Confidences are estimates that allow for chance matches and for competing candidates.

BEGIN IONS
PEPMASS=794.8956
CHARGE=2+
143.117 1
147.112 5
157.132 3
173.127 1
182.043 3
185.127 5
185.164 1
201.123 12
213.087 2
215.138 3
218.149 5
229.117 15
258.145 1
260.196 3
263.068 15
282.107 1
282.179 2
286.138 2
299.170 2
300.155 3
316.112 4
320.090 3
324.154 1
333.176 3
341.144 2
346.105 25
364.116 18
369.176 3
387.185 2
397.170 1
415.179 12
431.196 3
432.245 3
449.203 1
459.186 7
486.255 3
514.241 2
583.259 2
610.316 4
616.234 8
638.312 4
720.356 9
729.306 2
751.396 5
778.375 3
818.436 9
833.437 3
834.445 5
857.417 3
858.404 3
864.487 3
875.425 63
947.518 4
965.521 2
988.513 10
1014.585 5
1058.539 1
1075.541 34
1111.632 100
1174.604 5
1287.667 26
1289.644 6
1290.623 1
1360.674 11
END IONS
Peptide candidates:
1. VEADVSLPSMQGDLK - near certain
Modified residues: none; Mass error: -3.0 ppm; Cleavages seen: 10 of 14; Species: Homo sapiens; Precursor neutral mass: 1587.777 Da; Order not fixed by the main ion series: V1-E2, S9-Q11, G12-D13
Annotation: [(147.112, "y1"), (260.196, "y2"), (432.245, "y4"), (778.375, "y7"), (875.425, "y8"), (988.513, "y9"), (1075.541, "y10"), (1174.604, "y11"), (1289.644, "y12"), (1360.674, "y13"), (229.117, "b2"), (300.155, "b3"), (415.179, "b4"), (514.241, "b5"), (857.417, "y8-H2O"), (858.404, "y8-NH3"), (397.170, "b4-H2O"), (201.123, "a2"), (387.185, "a4"), (486.255, "a5"), (286.138, "int. ADV"), (316.112, "int. EAD"), (616.234, "int. PSMQGD")]

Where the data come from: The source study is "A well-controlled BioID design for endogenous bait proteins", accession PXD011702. Sample origin: Homo sapiens. The sample: strain: HCT116; material: cells; treatment: doxorubicin and biotin; dose: doxorubicin 1 µM; biotin 50 µM; time: 24 h; medium: McCoy's 5A with dialyzed FBS; extract: streptavidin enrichment of biotinylated proteins. Enzymatic digestion was performed using trypsin. The mass spectrometer used for acquisition was Q Exactive. Peaks come from MaxQuant's processed lists, in which most multiply charged fragments are given as 1+.